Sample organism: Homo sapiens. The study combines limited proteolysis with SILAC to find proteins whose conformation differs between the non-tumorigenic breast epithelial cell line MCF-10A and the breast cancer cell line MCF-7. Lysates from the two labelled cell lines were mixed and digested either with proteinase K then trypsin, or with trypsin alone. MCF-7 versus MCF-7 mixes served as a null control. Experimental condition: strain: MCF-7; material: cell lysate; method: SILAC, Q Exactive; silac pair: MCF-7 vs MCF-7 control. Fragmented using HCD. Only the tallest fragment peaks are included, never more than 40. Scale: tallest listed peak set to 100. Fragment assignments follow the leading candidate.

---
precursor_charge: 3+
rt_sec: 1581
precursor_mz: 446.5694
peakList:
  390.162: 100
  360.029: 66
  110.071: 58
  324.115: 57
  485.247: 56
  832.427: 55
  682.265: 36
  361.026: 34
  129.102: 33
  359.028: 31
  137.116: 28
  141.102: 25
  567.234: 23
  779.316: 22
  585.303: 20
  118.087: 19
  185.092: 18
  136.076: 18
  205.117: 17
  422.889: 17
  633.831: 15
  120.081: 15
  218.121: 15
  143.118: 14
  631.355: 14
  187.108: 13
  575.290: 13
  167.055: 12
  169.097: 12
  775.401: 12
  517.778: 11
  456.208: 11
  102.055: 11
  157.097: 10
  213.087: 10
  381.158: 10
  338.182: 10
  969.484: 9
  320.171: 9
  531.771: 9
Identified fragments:
m/z 118.087: y1
m/z 205.117: y2
m/z 631.355: y7
m/z 775.401: y9
m/z 832.427: y10
m/z 969.484: y11
m/z 485.247: y11(2+)
m/z 585.303: y13(2+)
m/z 633.831: y14(2+)
m/z 422.889: y14(3+)
m/z 169.097: b2
m/z 187.108: y2-18
m/z 141.102: a2
m/z 320.171: int SIH-18
m/z 338.182: int SIH
m/z 110.071: immonium H
Assignment: APSIHGGSGGRGVSV
Confidence in the match: 0.99
Chemical formula: C55H92N20O19
Monoisotopic mass: 1336.6848 Da
Mass error: +1.2 ppm
Explained intensity: 37%
Organism: Homo sapiens
Precursor neutral mass: 1336.686 Da
Residues the ladder does not order: S3-I4, G7-S8, G9-V13